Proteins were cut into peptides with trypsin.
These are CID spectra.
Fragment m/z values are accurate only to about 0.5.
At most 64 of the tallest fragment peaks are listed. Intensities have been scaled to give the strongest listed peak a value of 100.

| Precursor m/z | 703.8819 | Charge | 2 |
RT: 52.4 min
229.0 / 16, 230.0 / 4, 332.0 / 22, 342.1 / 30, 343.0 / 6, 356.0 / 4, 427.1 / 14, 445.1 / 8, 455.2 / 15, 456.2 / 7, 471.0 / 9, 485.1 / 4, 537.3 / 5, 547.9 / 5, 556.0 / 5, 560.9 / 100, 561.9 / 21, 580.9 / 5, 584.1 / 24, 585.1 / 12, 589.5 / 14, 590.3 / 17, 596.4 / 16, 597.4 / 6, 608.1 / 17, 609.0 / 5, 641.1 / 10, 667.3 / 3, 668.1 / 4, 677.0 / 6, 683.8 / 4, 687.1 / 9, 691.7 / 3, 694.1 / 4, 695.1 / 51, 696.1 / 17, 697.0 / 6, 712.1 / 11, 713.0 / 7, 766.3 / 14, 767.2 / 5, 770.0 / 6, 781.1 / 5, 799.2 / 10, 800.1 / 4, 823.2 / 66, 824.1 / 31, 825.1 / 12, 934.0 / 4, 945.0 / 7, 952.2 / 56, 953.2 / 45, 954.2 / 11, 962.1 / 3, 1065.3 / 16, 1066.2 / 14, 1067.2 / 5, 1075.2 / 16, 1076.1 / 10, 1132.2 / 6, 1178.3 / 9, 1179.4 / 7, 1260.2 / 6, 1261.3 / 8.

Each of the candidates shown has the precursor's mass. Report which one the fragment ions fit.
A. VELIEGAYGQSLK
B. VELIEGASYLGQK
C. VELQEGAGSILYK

Answer: B

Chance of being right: 99%
Peak labels:
- b2, 229.0
- y3, 332.0
- b3, 342.1
- a4 or y4-H2O, 427.1
- y4, 445.1
- b4, 455.2
- a5, 556.0
- b5, 584.1
- b5 iso1, 585.1
- y11 2+, 589.5
- y5, 608.1
- y5 iso1, 609.0
- b6, 641.1
- b7-H2O, 694.1
- y6, 695.1
- y6 iso1, 696.1
- b7, 712.1
- y7, 766.3
- y7 iso1, 767.2
- b8-H2O, 781.1
- b8, 799.2
- b8 iso1, 800.1
- y8, 823.2
- y8 iso1, 824.1
- y9, 952.2
- b9, 962.1
- y10, 1065.3
- b10, 1075.2
- b10 iso1, 1076.1
- y11, 1178.3
- y11 iso1, 1179.4